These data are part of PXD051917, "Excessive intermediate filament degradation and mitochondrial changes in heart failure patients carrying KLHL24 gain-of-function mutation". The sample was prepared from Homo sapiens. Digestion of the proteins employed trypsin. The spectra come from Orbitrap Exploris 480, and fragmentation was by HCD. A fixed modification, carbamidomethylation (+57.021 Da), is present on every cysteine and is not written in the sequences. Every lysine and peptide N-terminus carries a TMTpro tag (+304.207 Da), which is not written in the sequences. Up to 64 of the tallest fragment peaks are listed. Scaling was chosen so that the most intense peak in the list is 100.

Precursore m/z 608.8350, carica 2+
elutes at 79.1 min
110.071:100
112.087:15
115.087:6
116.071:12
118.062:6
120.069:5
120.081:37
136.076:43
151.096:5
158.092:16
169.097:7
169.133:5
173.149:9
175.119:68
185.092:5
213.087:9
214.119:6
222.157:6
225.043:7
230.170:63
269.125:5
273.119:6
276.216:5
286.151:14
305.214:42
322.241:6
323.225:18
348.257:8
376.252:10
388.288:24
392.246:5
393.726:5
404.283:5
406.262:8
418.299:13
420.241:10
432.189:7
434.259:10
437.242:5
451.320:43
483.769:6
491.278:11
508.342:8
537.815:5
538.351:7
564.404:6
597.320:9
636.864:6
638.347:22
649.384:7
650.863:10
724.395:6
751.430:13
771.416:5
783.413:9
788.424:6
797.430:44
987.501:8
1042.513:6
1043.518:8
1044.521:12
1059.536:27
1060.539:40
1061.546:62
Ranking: {"DAFLYQR": "very likely, 95%"}
Calculated mass: 1215.6573 Da; Mass error: -1.5 ppm; Bond coverage: 5 of 6; Protein's organism: Homo sapiens; Order taken from the database: Y5-Q6
Fragment annotation:
- 175.12: y1+
- 797.43: y6+
- 136.08: imm(Y)
- 305.21: tag ion
- 120.08: imm(F)
- 638.35: b3+
- 158.09: y1-NH3+
- 112.09: imm(R-NH3)
- 286.15: y2-NH3+
- 751.43: b4+
- 491.28: b2+
- 420.24: b1+
- 392.25: a1+